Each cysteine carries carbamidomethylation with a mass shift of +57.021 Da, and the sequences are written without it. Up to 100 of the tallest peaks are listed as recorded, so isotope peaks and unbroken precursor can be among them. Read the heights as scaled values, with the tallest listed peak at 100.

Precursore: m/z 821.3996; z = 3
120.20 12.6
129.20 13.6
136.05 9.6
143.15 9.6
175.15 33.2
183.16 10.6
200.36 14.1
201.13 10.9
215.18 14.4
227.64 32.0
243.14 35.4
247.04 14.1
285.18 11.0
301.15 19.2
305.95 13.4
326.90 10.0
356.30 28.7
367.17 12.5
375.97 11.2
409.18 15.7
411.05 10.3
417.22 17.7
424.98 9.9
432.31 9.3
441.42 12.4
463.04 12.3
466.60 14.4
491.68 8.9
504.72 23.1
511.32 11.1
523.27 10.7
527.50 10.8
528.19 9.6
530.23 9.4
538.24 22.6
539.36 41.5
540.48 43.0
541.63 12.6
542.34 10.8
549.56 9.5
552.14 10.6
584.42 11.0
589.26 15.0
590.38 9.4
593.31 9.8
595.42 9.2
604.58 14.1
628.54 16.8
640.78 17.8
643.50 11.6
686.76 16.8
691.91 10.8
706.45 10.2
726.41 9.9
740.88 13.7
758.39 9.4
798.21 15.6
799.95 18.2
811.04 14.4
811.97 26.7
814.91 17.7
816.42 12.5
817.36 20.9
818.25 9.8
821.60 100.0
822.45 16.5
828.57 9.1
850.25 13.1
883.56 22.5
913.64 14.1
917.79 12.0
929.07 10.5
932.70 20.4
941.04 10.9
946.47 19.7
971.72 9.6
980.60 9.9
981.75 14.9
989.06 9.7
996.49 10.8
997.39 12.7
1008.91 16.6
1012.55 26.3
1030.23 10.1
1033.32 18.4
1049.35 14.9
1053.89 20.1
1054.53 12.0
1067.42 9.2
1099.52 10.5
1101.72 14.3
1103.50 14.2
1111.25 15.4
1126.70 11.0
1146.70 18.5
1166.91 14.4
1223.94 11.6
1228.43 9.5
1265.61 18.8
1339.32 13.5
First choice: IELLLDHGSFEEFDMFVQHR
Chance of being right: 0.99
Modified residues: none | Monoisotopic mass: 2461.1736 Da | Mass error: +1.4 ppm | Explained intensity: 22% | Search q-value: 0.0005 | Order taken from the database: I1-E2, G8-E12, F13-D14, M15-F16, V17-H19
Ion assignments: 120.20 -> imm(F); 175.15 -> y1; 215.18 -> a2; 243.14 -> b2; 356.30 -> b3; 539.36 -> y4; 540.48 -> y8++; 740.88 -> y18+++; 814.91 -> y13++; 816.42 -> b7-H2O; 817.36 -> y6; 818.25 -> y6 M+1; 883.56 -> y14++; 941.04 -> y15++; 997.39 -> y16++; 1053.89 -> y17++

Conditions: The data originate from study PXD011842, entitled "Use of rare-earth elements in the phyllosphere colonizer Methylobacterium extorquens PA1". The specimen is from Methylorubrum extorquens PA1. Sample conditions: strain: PA1; material: bacterial cells. Protease for the digest: trypsin. How were the spectra acquired? On Orbitrap Fusion, using HCD. Fragments were measured at unit resolution, so match them within 0.5 m/z.